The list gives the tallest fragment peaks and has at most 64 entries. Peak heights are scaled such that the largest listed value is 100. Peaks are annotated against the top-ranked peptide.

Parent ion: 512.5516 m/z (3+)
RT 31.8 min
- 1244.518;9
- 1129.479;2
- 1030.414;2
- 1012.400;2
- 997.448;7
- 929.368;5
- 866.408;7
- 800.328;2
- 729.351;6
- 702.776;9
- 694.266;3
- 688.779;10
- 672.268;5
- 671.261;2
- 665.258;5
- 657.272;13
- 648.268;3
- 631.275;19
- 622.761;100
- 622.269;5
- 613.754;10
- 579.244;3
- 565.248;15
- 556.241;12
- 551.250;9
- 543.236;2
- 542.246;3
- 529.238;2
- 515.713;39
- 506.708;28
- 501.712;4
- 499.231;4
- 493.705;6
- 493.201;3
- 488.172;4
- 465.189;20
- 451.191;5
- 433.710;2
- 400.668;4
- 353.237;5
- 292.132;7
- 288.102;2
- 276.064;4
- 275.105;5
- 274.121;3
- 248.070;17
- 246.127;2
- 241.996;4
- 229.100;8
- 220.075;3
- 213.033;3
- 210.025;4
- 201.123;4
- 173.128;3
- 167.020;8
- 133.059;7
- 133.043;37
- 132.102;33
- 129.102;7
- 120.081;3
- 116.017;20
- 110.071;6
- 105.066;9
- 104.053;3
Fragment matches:
104.05	imm. M
110.07	imm. H
132.10	y1
133.04	imm. C(cam)
173.13	internal-TV-CO
201.12	internal-TV
220.08	a2
248.07	b2
274.12	y2-H2O
276.06	internal-DC[Carbamidomethyl]
292.13	y2
400.67	b6²⁺
465.19	b7²⁺
506.71	b8-H2O²⁺
515.71	b8²⁺
556.24	b9-H2O²⁺
565.25	b9²⁺
613.75	b10-H2O²⁺
622.76	b10²⁺
672.27	b5
694.27	b11-NH3²⁺
702.78	b11²⁺
800.33	b6
929.37	b7
1012.40	b8-H2O
1030.41	b8
1129.48	b9
1244.52	b10
Match: SC[Carbamidomethyl]MHRQETVDC[Carbamidomethyl]L [99%]
Formula: C59H98N20O22S3; Monoisotopic mass: 1534.6327 Da; Precursor error: +0.2 ppm; Matched intensity: 65%; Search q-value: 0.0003; Source protein: Calcium/calmodulin-dependent protein kinase type II subunit alpha (CAMK2A, Q9UQM7); Position in protein: 279-290; Neutral mass: 1534.633 Da; Order taken from the database: S1-C2, M3-R5

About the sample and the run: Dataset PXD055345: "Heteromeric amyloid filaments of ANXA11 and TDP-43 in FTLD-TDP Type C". Derived from Homo sapiens. Sample conditions: material: prefrontal cortex, sarkosyl-insoluble filament extract; clinical group: FTLD-TDP type C; extract: sarkosyl-insoluble, chymotrypsin digest; fraction: 1. Cleaved with chymotrypsin. Spectra were acquired by HCD fragmentation; the instrument was Q Exactive Plus.